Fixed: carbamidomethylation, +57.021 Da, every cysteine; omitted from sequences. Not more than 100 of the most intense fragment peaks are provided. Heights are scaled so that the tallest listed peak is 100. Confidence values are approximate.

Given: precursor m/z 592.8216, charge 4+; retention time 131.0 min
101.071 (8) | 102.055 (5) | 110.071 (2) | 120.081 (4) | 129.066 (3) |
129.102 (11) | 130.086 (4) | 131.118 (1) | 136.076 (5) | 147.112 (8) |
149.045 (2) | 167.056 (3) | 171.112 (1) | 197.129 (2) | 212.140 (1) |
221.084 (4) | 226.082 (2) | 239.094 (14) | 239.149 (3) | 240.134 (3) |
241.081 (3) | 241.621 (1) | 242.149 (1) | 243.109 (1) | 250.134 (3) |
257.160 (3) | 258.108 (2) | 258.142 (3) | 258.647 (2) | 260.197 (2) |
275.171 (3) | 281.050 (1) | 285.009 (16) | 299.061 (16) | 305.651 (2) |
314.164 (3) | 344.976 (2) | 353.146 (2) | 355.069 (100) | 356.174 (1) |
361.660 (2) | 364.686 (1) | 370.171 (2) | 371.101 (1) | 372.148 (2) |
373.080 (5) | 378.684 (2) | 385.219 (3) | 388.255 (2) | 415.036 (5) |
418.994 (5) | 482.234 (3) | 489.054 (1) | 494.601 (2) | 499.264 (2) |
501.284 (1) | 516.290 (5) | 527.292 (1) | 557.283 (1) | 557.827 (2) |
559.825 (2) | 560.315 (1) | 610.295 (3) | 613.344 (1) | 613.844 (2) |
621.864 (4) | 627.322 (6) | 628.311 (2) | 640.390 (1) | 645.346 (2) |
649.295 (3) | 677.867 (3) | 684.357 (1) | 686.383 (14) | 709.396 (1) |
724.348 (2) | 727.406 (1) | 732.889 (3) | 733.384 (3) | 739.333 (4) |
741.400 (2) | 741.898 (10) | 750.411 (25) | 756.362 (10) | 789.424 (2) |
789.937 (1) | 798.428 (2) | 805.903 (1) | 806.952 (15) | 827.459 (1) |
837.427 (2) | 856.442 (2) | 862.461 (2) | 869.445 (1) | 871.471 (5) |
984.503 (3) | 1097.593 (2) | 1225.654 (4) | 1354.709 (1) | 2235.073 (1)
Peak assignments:
ion	m/z
y1 +K	147.11
y2 +Q	275.17
y3 +L	388.26
y5 +EQ	645.35
y8^2 +RSL	501.28
y9^2 +L	557.83
y10^2 +Q	621.86
y11^2 +E	686.38
y12^2 +Q	750.41
y13^2 +L	806.95
y14^2 +E	871.47
b2 +KQ	257.16
b3 +Q	385.22
b4 +N	499.26
b4^2	250.13
b5 +Q	627.32
b5^2	314.16
b6 +E	756.36
b6^2	378.68
b7 +L	869.45
b11^2	684.36
b13^2 +RS	805.90
b14^2 +L	862.46
b18^3	741.40
y1-18	129.10
y1-17	130.09
y2-17	258.14
y7-18	827.46
y10-17^2	613.34
y11-17	1354.71
y11-17^2	677.87
y12-17^2	741.90
y13-17^2	798.43
b2-18	239.15
b2-17	240.13
b2-18^2	120.08
b4-17	482.23
b4-17^2	241.62
b5-17	610.30
b5-17^2	305.65
b6-17	739.33
b6-17^2	370.17
NQE internal	372.15
EQLR internal	527.29
imm Q	101.07
imm E	102.06
y10-17^2+i	613.84
Peptide: KQQNQELQEQLRSLEQLQK
Match probability: 0.99
Also possible: none
Molecular formula: C99H170N32O35; Theoretical neutral mass: 2367.2506 Da; Precursor mass error: +2.8 ppm; Neutral mass: 2367.257 Da

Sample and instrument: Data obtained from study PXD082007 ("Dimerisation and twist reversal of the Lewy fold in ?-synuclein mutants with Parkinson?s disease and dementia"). The sample was sourced from Homo sapiens. Conditions of this sample: material: brain; extract: sarkosyl-insoluble fraction; method: label-free LC-MS/MS, Q Exactive Plus. Proteins were digested with trypsin. Precursors were fragmented using HCD.